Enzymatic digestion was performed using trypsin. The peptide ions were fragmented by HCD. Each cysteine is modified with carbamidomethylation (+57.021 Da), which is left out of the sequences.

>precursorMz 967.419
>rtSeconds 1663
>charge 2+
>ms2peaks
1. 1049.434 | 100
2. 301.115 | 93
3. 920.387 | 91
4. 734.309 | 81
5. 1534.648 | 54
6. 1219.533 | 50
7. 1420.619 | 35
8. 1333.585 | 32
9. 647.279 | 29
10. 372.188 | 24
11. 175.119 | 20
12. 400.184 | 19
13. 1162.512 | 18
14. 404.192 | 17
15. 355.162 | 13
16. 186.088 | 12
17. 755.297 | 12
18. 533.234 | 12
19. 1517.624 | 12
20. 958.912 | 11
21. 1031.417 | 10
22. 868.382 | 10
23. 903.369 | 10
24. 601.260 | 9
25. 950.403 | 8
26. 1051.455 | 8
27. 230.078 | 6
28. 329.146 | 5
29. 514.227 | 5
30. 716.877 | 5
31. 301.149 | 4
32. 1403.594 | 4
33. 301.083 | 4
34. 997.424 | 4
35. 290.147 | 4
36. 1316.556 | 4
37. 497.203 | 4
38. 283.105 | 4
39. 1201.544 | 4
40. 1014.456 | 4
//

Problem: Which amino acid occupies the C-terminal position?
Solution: Arginine (R)

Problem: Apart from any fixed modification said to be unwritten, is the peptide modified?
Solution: Modifications to report: none.

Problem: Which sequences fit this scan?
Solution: ANDVNSNGIEWSNENDR
Confidence: firm

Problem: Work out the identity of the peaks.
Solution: y8 (1049.434), b3 (301.115), y7 (920.387), y6 (734.309), y13 (1534.648), y10 (1219.533), y12 (1420.619), y11 (1333.585), y5 (647.279), a4 (372.188), y1 (175.119), b4 (400.184), y9 (1162.512), y3 (404.192), b2 (186.088), b8-NH3 (755.297), y4 (533.234), y13-NH3 (1517.624), precursor-NH3++ (958.912), y8-H2O (1031.417), b9-NH3 (868.382), y7-NH3 (903.369), b6 (601.260), internal-ND (230.078), internal-NDV (329.146), b5 (514.227), internal-VNS (301.149), y12-NH3 (1403.594), b10-NH3 (997.424), y2 (290.147), y11-NH3 (1316.556), b5-NH3 (497.203), b3-H2O (283.105), b10 (1014.456)

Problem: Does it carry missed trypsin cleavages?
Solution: No missed cleavages.

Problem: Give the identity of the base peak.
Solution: The signal at m/z 1049.434 is annotated y8: the last 8 residues (EWSNENDR), charge 1+.

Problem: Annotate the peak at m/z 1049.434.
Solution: That's y8 at m/z 1049.434, in other words the last 8 residues (EWSNENDR), charge 1+.

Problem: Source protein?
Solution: cGMP-inhibited 3',5'-cyclic phosphodiesterase 3B (PDE3B, Q13370), residues 909 to 925.